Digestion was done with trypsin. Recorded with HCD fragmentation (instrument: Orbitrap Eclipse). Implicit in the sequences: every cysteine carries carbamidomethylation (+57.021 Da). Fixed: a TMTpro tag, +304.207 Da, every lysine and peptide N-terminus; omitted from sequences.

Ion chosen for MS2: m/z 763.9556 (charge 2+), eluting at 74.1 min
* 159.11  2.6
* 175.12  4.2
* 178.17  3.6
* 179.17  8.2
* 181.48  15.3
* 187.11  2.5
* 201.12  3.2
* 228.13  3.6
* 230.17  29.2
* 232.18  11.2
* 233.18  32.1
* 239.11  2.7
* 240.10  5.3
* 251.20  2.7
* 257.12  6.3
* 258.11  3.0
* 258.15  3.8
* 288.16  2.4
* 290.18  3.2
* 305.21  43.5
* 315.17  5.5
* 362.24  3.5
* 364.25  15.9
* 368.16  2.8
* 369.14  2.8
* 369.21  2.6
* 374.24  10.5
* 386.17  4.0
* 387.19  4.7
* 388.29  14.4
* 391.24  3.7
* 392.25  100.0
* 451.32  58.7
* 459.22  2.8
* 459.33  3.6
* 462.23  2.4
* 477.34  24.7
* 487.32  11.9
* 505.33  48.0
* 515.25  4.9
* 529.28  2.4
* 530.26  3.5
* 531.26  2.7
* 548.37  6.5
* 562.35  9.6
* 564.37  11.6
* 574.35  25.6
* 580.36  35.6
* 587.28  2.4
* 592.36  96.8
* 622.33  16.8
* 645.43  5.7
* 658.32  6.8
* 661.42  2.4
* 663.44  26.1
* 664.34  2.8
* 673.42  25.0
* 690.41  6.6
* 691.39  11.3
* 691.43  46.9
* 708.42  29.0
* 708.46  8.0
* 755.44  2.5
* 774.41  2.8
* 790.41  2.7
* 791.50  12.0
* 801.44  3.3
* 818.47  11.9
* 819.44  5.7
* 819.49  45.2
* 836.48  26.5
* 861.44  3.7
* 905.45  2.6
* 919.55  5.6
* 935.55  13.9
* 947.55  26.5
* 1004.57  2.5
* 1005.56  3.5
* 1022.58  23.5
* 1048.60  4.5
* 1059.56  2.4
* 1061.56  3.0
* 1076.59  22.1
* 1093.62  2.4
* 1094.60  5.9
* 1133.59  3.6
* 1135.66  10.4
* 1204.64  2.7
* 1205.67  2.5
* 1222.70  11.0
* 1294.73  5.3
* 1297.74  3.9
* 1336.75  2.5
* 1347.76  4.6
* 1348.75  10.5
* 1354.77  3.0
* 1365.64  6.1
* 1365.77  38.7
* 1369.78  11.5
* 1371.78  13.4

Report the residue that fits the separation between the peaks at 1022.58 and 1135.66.
A difference of 113.08 is observed; it matches leucine or isoleucine (L/I), residue mass 113.08.

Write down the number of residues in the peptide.
Peptide length = 8 residues.

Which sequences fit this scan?
SISVQQEK (prob. 99%)

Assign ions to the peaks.
159.11 = internal-SV-28; 187.11 = internal-SV; 201.12 = internal-IS; 228.13 = internal-VQ; 240.10 = internal-QE-18; 257.12 = internal-QQ; 258.11 = internal-QE; 305.21 = whole tag; 315.17 = internal-SVQ; 364.25 = a1; 368.16 = internal-QQE-18; 386.17 = internal-QQE; 392.25 = b1; 451.32 = y1; 477.34 = a2; 487.32 = b2-18; 505.33 = b2; 562.35 = y2-18; 564.37 = a3; 574.35 = b3-18; 580.36 = y2; 592.36 = b3; 663.44 = a4; 673.42 = b4-18; 690.41 = y3-18; 691.39 = y3-17; 691.43 = b4; 708.42 = y3; 755.44 = p-17^2+; 791.50 = a5; 818.47 = y4-18; 819.49 = b5; 836.48 = y4; 919.55 = a6; 935.55 = y5; 947.55 = b6; 1004.57 = y6-18; 1005.56 = y6-17; 1022.58 = y6; 1048.60 = a7; 1059.56 = b7-17; 1076.59 = b7; 1135.66 = y7

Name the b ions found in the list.
b1, b2, b3, b4, b5, b6 and b7.

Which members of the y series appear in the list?
y1, y2, y3, y4, y5, y6 and y7.

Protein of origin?
ATP synthase peripheral stalk subunit b, mitochondrial (Atp5pb, Q9CQQ7, Mus musculus), residues 226 to 233.

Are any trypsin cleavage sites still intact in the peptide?
None present.